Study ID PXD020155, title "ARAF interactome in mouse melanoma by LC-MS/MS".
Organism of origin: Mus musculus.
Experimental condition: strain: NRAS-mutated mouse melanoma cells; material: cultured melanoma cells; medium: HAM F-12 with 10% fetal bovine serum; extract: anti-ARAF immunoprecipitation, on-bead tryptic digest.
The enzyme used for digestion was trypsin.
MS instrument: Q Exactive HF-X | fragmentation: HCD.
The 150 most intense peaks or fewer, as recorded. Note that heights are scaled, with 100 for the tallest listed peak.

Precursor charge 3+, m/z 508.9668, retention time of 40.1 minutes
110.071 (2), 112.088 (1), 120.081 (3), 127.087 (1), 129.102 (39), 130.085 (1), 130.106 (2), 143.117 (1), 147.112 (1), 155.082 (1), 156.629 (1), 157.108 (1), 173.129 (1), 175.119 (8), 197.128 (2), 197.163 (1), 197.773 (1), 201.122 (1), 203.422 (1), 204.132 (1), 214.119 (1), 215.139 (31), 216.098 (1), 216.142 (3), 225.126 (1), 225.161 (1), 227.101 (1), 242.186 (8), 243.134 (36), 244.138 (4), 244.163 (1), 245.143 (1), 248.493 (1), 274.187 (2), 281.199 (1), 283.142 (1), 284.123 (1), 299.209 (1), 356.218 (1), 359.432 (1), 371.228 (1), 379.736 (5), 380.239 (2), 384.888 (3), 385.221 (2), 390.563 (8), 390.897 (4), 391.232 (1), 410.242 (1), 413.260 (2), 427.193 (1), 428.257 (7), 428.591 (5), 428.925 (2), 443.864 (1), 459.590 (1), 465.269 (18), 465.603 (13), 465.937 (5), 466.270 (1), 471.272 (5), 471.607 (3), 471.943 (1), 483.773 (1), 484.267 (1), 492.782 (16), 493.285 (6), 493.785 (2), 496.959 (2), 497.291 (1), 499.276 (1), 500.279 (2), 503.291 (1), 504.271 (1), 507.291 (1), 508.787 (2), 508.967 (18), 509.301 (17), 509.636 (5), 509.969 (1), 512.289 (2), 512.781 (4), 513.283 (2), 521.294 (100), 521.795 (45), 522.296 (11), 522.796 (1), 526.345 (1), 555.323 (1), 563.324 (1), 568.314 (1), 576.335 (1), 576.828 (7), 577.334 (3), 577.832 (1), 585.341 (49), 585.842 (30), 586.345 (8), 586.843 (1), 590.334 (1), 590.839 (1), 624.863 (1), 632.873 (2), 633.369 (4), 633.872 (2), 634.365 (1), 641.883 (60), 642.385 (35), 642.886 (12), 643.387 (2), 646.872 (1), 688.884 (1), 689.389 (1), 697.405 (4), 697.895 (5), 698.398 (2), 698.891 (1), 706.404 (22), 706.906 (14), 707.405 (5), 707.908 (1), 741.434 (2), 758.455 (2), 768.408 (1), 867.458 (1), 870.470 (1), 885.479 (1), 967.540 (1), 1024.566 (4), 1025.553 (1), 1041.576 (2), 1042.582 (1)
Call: IELKGPENTLRVR
Match probability: 99%
Calculated mass: 1523.8784 Da | Precursor mass error: +0.1 ppm | Explained intensity: 83% | Source protein: E3 ubiquitin-protein ligase MYCBP2 (Mycbp2, Q7TPH6) | Residues: 3924-3936 | Taxon: Mus musculus | Residues the ladder does not order: P6-E7, N8-R11
Peaks accounted for:
m/z 112.088: immonium R-NH3
m/z 127.087: int GP-CO
m/z 155.082: int GP
m/z 157.108: y1-H2O
m/z 175.119: y1
m/z 215.139: a2
m/z 216.098: int NT
m/z 216.142: a2 M+1
m/z 225.126: b2-H2O
m/z 227.101: int PE
m/z 242.186: int LK
m/z 243.134: b2
m/z 244.138: b2 M+1
m/z 245.143: b2 M+2
m/z 274.187: y2
m/z 284.123: int GPE
m/z 299.209: int LKG
m/z 356.218: b3
m/z 371.228: int ELK
m/z 379.736: y6^2
m/z 380.239: y6^2 M+1
m/z 390.563: y10^3
m/z 390.897: y10^3 M+1
m/z 391.232: y10^3 M+2
m/z 413.260: y3-NH3
m/z 428.257: y11^3
m/z 428.591: y11^3 M+1
m/z 428.925: y11^3 M+2
m/z 471.272: y12^3
m/z 471.607: y12^3 M+1
m/z 471.943: y12^3 M+2
m/z 483.773: y8-H2O^2
m/z 484.267: y8-NH3^2
m/z 492.782: y8^2
m/z 493.285: y8^2 M+1
m/z 493.785: y8^2 M+2
m/z 503.291: precursor-NH3^3
m/z 508.967: precursor^3
m/z 509.301: precursor^3 M+1
m/z 509.636: precursor^3 M+2
m/z 509.969: precursor^3 M+3
m/z 512.289: y9-H2O^2
m/z 512.781: y9-NH3^2
m/z 513.283: y9-NH3^2 M+1
m/z 521.294: y9^2
m/z 521.795: y9^2 M+1
m/z 522.296: y9^2 M+2
m/z 522.796: y9^2 M+3
m/z 526.345: y4-NH3
m/z 576.335: y10-H2O^2
m/z 576.828: y10-NH3^2
m/z 577.334: y10-NH3^2 M+1
m/z 577.832: y10-NH3^2 M+2
m/z 585.341: y10^2
m/z 585.842: y10^2 M+1
m/z 586.345: y10^2 M+2
m/z 586.843: y10^2 M+3
m/z 632.873: y11-H2O^2
m/z 633.369: y11-NH3^2
m/z 633.872: y11-NH3^2 M+1
m/z 641.883: y11^2
m/z 642.385: y11^2 M+1
m/z 642.886: y11^2 M+2
m/z 643.387: y11^2 M+3
m/z 697.405: y12-H2O^2
m/z 697.895: y12-NH3^2
m/z 698.398: y12-NH3^2 M+1
m/z 706.404: y12^2
m/z 706.906: y12^2 M+1
m/z 707.405: y12^2 M+2
m/z 707.908: y12^2 M+3
m/z 741.434: y6-NH3
m/z 967.540: y8-NH3
m/z 1041.576: y9
m/z 1042.582: y9 M+1